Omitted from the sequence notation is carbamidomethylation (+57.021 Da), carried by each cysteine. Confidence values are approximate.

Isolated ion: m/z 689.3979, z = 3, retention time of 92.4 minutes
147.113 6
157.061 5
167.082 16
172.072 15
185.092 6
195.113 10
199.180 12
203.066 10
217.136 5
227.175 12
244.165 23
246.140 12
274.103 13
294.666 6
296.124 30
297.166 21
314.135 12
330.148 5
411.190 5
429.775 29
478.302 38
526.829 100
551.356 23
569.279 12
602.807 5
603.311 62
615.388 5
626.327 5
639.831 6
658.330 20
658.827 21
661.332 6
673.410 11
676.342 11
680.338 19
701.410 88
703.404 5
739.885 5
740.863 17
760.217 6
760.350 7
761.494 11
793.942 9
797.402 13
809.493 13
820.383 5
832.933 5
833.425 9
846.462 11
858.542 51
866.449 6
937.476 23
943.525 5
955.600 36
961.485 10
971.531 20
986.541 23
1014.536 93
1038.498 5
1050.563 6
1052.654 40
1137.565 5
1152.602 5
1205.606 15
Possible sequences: {"[+43.0058]-PRPPPLPSEPPPPLPPLPK": "99%"}
Mods: carbamylation on the N-terminus; Molecular formula: C99H156N24O24; Monoisotopic mass: 2065.1724 Da; Mass error: -0.3 ppm; Explained intensity: 62%; Cleavages seen: 11 of 18; Taxon: Homo sapiens; Precursor neutral mass: 2065.172 Da; Order not fixed by the main ion series: P1-R2, P7-E9, P13-L14, P15-L17
Peak assignments:
  147.113 y1
  167.082 internal PS-18
  185.092 internal PS
  195.113 internal PP
  244.165 y2
  246.140 b4^2
  294.666 b5^2
  296.124 internal PSE-18
  297.166 b2
  314.135 internal PSE
  411.190 internal PSEP
  429.775 y8^2
  478.302 y9^2
  526.829 y10^2
  551.356 y5
  615.388 internal PPLPPL
  673.410 a6
  701.410 b6
  761.494 y7
  846.462 b16-18^2
  858.542 y8
  955.600 y9
  986.541 a9
  1014.536 b9
  1052.654 y10

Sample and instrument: The sample under study is from Homo sapiens. Experimental condition: strain: U2OS; treatment: hydroxyurea; time: 2 h; extract: His10-SUMO-2 conjugate purification (denaturing). The protein sample was treated with trypsin for digestion. Ion dissociation was performed by HCD.